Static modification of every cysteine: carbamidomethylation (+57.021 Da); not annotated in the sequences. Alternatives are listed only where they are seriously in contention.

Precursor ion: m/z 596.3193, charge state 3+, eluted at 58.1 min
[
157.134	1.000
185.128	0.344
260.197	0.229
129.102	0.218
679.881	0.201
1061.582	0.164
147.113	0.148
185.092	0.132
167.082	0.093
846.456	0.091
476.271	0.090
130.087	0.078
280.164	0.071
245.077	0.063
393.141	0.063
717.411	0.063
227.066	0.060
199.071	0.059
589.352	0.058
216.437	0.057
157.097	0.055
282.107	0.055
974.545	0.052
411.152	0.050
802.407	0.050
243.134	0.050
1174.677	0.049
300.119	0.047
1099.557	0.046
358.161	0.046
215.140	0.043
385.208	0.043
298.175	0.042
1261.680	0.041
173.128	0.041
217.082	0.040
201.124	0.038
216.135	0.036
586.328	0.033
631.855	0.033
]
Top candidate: ALEDPSLSKEQLSEIK
Reliability: 99%
Runners-up: none
Mods: none; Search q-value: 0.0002; Source protein: Acetyl-CoA carboxylase (CUT6, A0A9P8NP38); Measured neutral mass: 1785.936 Da; Residues whose order the peaks leave open: A1-L2, E3-D4, P5-S6, S13-E14
Peak assignments:
y1+	147.113
y2+	260.197
y4+	476.271
y5+	589.352
y6+	717.411
y7+	846.456
y8+	974.545
y9+	1061.582
y10+	1174.677
y12++	679.881
b2+	185.128
y1-H2O+	129.102
y1-NH3+	130.087
a2+	157.134
internal PS-CO	157.097
internal PS-H2O	167.082
internal SL-CO	173.128
internal PS	185.092
internal SE-H2O	199.071
internal SL	201.124
internal LE-CO	215.140
internal SK	216.135
internal SE	217.082
internal ED-H2O	227.066
internal LE	243.134
internal ED	245.077
internal PSL-H2O	280.164
internal DPS-H2O	282.107
internal PSL	298.175
internal DPS	300.119
internal LED	358.161
internal PSLS	385.208

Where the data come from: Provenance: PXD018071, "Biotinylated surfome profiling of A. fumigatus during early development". Derived from Aspergillus fumigatus CEA10. Conditions of this sample: strain: CEA10; extract: SDS buffer extract. Proteins were proteolysed with trypsin. Mass spectrometer: Q Exactive HF.